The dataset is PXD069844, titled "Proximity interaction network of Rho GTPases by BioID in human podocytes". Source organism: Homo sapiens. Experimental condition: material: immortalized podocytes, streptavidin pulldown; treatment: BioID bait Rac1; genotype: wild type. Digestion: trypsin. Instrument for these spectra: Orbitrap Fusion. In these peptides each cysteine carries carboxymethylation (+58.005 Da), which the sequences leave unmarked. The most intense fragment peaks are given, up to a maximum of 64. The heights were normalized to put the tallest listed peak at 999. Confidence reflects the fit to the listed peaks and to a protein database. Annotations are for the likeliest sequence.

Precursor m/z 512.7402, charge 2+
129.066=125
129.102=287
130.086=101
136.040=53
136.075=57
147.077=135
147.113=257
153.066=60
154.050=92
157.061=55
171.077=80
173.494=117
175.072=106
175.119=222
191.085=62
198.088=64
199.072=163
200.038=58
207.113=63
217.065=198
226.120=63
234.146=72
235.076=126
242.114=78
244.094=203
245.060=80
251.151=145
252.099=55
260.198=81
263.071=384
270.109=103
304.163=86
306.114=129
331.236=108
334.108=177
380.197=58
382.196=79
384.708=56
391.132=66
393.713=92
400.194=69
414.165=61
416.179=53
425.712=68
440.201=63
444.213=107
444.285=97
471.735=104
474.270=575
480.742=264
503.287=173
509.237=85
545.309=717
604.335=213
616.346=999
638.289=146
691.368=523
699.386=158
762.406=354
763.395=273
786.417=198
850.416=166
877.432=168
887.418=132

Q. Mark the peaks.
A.
| m/z | ion |
|---|---|
| 147.08 | a(2) |
| 157.06 | b(2)-H2O |
| 175.07 | b(2) |
| 175.12 | y(1) |
| 244.09 | b(3)-H2O |
| 304.16 | y(2) |
| 306.11 | int. SM(+15.99)A |
| 382.20 | y(7) 2+ |
| 391.13 | b(4)-H2O |
| 393.71 | y(8)-CH4SO 2+ |
| 416.18 | b(5)-CH4SO |
| 425.71 | y(8) 2+ |
| 474.27 | y(4) |
| 480.74 | precursor-CH4SO 2+ |
| 545.31 | y(5) |
| 616.35 | y(6) |
| 699.39 | y(7)-CH4SO |
| 786.42 | y(8)-CH4SO |
| 850.42 | y(8) |

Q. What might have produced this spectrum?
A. SSSM(+15.99)AAGLER
Posterior probability: 99%
Could also be: none found
Looks chimeric with: M(+15.99)DASTGDAIK/2 at m/z 512.73, with y(1) 147.11, y(2) 260.20, b(2) 263.07, y(3) 331.24, b(3) 334.11, y(5) 503.29, y(6) 604.34, y(7) 691.37, y(8) 762.41, y(9) 877.43